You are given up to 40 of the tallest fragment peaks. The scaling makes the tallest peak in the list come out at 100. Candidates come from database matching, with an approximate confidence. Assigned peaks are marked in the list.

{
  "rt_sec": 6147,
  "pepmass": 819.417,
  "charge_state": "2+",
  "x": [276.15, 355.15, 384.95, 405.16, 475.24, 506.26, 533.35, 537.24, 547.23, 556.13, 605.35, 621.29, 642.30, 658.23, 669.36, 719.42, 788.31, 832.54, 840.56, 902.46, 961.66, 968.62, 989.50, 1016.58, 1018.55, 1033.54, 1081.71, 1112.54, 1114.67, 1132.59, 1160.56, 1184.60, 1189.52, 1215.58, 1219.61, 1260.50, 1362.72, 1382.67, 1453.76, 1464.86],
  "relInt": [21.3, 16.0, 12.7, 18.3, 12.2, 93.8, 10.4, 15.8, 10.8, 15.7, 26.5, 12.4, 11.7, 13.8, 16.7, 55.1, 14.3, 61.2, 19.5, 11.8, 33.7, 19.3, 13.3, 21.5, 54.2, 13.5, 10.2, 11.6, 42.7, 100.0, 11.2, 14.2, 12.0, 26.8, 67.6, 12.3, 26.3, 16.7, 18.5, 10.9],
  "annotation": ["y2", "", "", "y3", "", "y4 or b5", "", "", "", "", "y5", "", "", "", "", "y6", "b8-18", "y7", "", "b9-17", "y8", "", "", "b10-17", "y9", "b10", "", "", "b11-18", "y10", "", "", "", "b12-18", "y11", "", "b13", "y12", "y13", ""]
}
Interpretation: ALAYSNGELNVTETR (prob. 99%)
Modifications: none | Formula: C69H112N20O26 | Calculated mass: 1636.8057 Da | Matched intensity: 72% | Backbone bonds with an ion: 11 of 14 | Precursor neutral mass: 1636.819 Da

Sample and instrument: Species: Leishmania donovani. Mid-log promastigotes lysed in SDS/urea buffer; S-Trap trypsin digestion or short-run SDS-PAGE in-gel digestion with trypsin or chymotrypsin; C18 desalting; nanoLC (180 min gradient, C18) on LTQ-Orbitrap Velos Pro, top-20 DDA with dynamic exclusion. Digested with trypsin. These spectra were measured on LTQ Orbitrap Velos. Expect fragment mass errors of up to 0.5 m/z.